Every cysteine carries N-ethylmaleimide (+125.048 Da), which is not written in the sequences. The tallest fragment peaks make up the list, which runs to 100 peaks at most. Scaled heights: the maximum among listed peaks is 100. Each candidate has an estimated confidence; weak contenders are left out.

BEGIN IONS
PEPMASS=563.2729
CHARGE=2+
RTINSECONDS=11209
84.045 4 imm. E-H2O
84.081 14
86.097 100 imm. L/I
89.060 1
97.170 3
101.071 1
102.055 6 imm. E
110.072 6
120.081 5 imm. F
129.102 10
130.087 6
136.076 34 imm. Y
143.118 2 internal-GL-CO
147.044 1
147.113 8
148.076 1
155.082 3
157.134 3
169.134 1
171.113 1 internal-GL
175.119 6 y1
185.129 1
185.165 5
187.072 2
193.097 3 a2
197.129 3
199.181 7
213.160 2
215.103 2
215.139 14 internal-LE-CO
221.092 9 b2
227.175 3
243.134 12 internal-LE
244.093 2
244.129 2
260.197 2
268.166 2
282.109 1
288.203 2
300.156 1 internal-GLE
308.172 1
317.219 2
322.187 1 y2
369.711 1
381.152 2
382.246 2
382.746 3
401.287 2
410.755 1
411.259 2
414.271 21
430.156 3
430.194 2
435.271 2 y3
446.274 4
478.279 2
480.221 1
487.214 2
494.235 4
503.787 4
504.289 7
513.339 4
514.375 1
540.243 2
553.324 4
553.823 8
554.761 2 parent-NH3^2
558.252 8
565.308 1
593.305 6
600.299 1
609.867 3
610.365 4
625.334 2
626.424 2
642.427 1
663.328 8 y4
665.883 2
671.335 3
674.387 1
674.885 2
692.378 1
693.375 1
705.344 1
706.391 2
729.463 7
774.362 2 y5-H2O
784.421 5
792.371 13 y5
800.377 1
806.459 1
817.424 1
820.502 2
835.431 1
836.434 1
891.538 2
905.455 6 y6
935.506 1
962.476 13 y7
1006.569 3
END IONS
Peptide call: YGLECLFR
Est. probability: 99%
Molecular formula: C52H76N12O14S
Theoretical neutral mass: 1124.5325 Da
Intensity explained: 49%
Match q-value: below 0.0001
Precursor neutral mass: 1124.531 Da
Apparently also in the isolation window: IIKDADGALELVDAGHLVPGLK (4+), giving y1 147.11, b2 227.18, y2 260.20, y3 317.22, y4 414.27, y5 513.34, y6 626.42, b8 784.42, y8 820.50, y9 891.54, y10 1006.57

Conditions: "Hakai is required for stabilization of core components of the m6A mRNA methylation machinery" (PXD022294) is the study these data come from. Source species: Drosophila melanogaster. Sample conditions: strain: S2R+; material: cells; genotype: control knockdown (lacZ dsRNA). The digest was prepared with trypsin. Setup: Q Exactive Plus, HCD.